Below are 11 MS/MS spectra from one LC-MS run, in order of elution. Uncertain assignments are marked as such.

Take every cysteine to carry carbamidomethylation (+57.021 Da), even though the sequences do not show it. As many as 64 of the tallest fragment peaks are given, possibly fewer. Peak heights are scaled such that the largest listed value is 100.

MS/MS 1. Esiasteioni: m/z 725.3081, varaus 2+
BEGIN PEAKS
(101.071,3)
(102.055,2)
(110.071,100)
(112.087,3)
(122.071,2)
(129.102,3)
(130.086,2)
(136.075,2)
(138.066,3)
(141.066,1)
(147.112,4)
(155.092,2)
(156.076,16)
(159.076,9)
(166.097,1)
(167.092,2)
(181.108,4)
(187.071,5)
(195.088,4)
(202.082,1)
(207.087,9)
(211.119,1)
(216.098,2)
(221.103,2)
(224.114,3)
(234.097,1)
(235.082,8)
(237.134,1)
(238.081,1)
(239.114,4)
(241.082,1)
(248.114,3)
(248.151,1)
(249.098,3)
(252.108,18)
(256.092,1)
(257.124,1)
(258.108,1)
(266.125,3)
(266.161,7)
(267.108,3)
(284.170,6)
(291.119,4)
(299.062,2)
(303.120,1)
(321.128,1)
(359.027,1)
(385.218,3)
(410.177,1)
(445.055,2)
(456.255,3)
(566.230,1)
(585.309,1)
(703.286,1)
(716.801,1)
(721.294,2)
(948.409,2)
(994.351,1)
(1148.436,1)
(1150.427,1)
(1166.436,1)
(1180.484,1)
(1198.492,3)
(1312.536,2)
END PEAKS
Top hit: no reliable match

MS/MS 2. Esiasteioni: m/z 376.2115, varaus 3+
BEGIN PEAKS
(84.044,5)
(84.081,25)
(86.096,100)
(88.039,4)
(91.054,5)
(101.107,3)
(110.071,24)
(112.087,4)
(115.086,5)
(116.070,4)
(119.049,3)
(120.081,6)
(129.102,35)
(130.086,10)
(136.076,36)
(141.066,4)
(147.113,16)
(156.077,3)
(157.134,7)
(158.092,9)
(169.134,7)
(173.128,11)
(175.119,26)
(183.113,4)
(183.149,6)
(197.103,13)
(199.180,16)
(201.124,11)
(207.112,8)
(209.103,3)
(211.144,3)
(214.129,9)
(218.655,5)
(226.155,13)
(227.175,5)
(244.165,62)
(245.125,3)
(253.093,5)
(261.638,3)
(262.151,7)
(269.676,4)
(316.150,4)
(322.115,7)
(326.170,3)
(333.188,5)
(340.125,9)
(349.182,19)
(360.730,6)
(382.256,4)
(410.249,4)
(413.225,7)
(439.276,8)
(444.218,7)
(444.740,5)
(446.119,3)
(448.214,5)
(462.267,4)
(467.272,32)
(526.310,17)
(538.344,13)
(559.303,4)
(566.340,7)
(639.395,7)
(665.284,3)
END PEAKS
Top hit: unidentified

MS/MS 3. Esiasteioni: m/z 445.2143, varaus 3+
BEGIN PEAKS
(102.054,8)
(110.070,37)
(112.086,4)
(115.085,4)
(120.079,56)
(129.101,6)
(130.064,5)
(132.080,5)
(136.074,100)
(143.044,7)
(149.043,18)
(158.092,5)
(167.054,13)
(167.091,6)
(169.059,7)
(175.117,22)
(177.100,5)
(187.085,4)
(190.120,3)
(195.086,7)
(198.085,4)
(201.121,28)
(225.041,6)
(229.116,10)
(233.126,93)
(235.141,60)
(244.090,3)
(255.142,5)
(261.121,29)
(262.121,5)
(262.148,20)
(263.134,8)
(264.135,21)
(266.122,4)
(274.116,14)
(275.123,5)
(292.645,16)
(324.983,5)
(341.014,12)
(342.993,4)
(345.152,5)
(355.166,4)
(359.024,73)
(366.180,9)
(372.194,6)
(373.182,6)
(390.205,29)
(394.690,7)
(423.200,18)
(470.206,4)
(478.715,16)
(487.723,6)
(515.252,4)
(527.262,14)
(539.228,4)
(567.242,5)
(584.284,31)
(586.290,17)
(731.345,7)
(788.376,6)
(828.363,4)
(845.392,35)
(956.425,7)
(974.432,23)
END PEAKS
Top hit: PYVEGGFGHQSR, 90%
Chemical formula: C59H84N18O18
Monoisotopic mass: 1332.6211 Da
Error: -0.0 ppm
Labelled peaks: imm E 102.054 | imm H 110.070 | imm R-NH3 112.086 | imm F 120.079 | imm Y 136.074 | y1-NH3 158.092 | int(GH-CO) 167.091 | y1 175.117 | int(GH) 195.086 | int(VE-CO) 201.121 | int(VE) 229.116 | a2 233.126 | int(YV-CO) 235.141 | int(EGG) 244.090 | b2 261.121 | y2 262.148 | int(YV) 263.134 | y4^2 264.135 | int(HQ) 266.122 | y5^2 292.645 | y6^2 366.180 | y3-H2O 372.194 | y3-NH3 373.182 | y3 390.205 | y7^2 394.690 | y8^2 423.200 | y9-H2O^2 478.715 | y9^2 487.723 | y4 527.262 | y5 584.284 | y6 731.345 | y7 788.376 | y8-NH3 828.363 | y8 845.392 | y9-H2O 956.425 | y9 974.432

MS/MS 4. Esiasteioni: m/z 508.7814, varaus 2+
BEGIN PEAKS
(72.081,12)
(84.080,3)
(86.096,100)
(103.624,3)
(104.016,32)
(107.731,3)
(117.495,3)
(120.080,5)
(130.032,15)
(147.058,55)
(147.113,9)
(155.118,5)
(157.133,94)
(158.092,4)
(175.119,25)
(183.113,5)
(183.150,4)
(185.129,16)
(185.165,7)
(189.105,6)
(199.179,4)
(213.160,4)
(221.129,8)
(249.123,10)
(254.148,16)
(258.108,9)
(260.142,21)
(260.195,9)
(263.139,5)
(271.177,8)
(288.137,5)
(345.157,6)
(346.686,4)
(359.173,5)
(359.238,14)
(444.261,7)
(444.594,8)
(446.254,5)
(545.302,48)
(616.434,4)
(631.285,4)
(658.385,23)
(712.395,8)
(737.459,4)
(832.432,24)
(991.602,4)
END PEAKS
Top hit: none found

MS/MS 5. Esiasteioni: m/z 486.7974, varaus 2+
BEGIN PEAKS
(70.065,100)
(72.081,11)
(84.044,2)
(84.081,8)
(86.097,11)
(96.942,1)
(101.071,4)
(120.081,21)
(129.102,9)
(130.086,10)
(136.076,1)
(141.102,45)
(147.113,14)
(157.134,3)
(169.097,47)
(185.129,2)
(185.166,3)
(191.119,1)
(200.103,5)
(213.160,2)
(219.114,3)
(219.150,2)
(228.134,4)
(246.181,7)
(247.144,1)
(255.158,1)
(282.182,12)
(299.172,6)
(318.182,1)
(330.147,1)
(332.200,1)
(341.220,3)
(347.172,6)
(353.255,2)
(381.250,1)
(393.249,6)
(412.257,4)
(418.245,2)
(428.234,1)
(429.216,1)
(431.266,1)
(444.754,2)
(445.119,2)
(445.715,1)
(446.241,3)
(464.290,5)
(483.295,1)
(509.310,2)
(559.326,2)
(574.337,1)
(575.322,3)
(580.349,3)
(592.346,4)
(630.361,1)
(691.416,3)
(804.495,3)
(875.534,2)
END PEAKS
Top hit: not identified

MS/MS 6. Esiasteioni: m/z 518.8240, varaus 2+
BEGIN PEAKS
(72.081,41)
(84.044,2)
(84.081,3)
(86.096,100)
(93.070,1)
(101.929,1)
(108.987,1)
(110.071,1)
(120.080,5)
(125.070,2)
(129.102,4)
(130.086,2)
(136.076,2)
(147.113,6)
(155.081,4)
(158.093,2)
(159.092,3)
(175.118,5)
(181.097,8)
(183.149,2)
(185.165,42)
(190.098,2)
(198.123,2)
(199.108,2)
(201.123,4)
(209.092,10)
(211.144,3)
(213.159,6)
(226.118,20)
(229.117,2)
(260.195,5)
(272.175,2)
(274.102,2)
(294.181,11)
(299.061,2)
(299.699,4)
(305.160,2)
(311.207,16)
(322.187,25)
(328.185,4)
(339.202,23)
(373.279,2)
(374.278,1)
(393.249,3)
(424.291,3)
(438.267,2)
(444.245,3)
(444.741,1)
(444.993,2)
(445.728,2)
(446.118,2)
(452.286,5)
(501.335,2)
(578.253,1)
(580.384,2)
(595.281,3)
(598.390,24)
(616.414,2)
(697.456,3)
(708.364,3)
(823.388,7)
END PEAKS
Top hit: (pyro)-QPIVKDLLK, 35%
Labelled peaks: imm V 72.081 | a1 84.044 | imm K-NH3 84.081 | imm L/I 86.096 | y1-H2O 129.102 | y1-NH3 130.086 | y1 147.113 | a2 181.097 | int(PI-CO) 183.149 | int(IV-CO) 185.165 | int(DL-CO) 201.123 | b2 209.092 | int(PI) 211.144 | int(IV) 213.159 | int(DL) 229.117 | y2 260.195 | a3 294.181 | y5-H2O^2 299.699 | y3 373.279 | y5-H2O 598.390 | y6-H2O 697.456

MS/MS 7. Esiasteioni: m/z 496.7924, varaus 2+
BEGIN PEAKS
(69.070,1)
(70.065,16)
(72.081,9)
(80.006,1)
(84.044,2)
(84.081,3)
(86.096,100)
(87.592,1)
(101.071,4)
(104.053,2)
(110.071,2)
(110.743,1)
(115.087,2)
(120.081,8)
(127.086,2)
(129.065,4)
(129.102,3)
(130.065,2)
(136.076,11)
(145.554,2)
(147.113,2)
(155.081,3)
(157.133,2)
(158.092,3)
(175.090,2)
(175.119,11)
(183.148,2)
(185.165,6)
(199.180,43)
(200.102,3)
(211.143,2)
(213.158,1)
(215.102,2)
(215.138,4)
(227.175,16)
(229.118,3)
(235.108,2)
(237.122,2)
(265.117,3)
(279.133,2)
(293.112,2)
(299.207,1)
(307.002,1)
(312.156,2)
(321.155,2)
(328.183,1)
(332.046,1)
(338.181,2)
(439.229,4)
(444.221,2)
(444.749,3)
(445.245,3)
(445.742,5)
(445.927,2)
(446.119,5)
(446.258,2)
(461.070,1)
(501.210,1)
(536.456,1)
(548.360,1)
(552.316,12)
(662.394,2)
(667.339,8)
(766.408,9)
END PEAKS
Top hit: LLVDLTYR, 90%
Chemical formula: C46H77N11O13
Monoisotopic mass: 991.5702 Da
Error: +0.0 ppm
Labelled peaks: imm V 72.081 | imm L/I 86.096 | imm Y 136.076 | y1-NH3 158.092 | y1 175.119 | int(LV-CO) 185.165 | a2 199.180 | int(LV) 213.158 | int(VD) 215.102 | int(LT) 215.138 | b2 227.175 | int(DL) 229.118 | int(TY-CO) 237.122 | int(TY) 265.117 | y2-NH3 321.155 | int(LVD) 328.183 | y2 338.181 | y3 439.229 | y4 552.316 | y5 667.339 | y6 766.408

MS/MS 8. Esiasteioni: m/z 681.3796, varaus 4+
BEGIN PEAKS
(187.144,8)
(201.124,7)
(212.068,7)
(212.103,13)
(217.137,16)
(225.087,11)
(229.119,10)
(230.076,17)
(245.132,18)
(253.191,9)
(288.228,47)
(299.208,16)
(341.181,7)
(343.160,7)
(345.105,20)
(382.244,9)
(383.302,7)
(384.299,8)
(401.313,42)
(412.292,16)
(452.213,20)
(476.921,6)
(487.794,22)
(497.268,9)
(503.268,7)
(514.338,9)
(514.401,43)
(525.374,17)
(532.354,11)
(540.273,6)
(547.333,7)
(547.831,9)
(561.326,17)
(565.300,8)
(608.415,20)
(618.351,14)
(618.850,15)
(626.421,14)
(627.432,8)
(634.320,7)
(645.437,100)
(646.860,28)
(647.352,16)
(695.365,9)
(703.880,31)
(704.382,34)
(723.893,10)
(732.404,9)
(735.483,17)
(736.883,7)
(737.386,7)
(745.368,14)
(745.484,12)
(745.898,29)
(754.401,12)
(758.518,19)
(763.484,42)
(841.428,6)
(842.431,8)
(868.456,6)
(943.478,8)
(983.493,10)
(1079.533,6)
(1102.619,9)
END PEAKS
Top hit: unidentified

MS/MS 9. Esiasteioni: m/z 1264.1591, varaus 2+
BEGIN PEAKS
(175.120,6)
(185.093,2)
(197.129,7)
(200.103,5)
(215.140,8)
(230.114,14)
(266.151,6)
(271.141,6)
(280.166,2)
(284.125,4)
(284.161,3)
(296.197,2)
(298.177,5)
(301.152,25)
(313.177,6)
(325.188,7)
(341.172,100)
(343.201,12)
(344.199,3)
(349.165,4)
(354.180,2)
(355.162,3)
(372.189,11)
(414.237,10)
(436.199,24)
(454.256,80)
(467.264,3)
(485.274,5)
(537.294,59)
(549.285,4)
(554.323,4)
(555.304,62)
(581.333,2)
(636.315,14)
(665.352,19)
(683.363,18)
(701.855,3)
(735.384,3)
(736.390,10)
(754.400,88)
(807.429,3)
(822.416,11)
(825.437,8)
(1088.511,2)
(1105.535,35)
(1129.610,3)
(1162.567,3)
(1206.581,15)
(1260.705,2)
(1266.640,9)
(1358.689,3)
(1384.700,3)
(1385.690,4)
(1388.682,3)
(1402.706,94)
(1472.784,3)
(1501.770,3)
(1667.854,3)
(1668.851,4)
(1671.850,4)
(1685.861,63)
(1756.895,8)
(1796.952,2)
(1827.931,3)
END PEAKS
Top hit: unidentified

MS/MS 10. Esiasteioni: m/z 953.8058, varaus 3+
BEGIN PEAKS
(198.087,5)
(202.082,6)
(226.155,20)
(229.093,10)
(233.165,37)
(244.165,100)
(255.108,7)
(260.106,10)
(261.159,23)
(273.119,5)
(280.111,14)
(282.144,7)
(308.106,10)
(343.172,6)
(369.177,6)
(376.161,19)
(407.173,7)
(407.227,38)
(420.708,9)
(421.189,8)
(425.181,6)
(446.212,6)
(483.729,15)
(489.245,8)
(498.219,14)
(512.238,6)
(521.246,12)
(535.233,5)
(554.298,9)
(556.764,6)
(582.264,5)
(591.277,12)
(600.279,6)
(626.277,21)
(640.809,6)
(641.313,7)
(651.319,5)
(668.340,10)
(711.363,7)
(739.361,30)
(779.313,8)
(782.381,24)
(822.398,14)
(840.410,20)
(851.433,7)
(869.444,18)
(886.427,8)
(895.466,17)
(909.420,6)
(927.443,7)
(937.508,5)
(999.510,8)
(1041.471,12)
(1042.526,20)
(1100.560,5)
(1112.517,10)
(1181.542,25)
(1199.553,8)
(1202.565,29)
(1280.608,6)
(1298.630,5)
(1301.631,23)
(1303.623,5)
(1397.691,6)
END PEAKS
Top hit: QRPEQGLEWIGRIDSANGDSKYDPK, 60%
Labelled peaks: y2-H2O 226.155 | y2 244.165 | y8-H2O^2 446.212 | y9^2 512.238 | y11-H2O^2 582.264 | y11^2 591.277 | y8 909.420 | y11 1181.542

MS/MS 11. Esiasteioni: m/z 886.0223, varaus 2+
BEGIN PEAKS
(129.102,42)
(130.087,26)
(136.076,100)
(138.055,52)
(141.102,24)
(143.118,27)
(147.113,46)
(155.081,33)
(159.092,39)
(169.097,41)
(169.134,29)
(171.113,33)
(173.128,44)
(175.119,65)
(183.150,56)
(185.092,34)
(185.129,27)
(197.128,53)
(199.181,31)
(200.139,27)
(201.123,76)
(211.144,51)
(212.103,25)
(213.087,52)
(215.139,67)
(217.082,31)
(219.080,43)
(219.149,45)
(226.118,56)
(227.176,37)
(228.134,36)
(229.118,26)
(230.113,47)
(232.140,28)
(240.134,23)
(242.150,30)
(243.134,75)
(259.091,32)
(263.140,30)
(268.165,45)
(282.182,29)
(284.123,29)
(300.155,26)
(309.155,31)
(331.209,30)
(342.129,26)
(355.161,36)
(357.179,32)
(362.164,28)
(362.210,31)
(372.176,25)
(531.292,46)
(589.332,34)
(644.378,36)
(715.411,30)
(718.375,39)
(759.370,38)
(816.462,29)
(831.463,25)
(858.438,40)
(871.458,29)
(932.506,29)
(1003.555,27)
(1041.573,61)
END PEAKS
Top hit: none found

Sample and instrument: The protease here was trypsin. Precursors were fragmented using HCD; instrument: Q Exactive.